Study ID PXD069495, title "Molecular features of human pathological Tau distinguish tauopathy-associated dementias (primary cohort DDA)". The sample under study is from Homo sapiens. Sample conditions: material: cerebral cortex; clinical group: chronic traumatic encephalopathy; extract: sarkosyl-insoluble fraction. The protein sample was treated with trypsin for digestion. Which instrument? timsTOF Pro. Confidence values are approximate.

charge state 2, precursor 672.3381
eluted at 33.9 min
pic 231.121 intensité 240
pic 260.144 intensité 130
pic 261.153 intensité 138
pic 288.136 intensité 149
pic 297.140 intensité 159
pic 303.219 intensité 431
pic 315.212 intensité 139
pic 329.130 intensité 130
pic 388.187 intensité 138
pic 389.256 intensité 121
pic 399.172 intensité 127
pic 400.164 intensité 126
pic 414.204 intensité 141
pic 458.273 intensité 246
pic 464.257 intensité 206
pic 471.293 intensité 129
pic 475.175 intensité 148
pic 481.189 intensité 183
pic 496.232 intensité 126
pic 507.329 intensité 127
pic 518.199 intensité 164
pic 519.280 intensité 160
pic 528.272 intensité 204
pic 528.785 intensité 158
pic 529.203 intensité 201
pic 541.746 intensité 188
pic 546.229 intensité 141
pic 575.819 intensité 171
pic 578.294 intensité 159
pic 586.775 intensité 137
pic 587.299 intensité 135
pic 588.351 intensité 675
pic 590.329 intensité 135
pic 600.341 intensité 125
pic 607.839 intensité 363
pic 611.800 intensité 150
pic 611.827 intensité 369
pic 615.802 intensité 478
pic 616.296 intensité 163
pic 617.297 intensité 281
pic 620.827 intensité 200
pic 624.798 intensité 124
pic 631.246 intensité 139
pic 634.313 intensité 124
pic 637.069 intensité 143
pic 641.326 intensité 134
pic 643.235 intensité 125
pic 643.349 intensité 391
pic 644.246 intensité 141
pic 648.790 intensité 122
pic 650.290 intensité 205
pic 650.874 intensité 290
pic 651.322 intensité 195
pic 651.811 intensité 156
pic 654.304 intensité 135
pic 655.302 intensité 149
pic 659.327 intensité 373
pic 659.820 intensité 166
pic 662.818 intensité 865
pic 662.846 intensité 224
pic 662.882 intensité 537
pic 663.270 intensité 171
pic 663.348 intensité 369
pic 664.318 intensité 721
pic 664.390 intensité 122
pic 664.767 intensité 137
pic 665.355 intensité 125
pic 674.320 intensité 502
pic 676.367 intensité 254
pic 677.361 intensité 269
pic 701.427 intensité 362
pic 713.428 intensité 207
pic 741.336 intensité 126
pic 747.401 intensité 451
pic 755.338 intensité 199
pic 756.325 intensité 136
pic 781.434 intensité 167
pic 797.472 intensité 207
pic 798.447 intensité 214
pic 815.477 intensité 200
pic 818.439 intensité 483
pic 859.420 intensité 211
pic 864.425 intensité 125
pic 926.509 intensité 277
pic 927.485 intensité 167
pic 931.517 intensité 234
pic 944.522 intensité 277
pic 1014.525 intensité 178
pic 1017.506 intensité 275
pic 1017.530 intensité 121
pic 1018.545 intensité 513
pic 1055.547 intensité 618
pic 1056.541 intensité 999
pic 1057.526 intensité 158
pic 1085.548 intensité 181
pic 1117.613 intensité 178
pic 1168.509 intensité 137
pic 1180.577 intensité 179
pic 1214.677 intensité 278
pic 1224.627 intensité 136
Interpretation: no confident match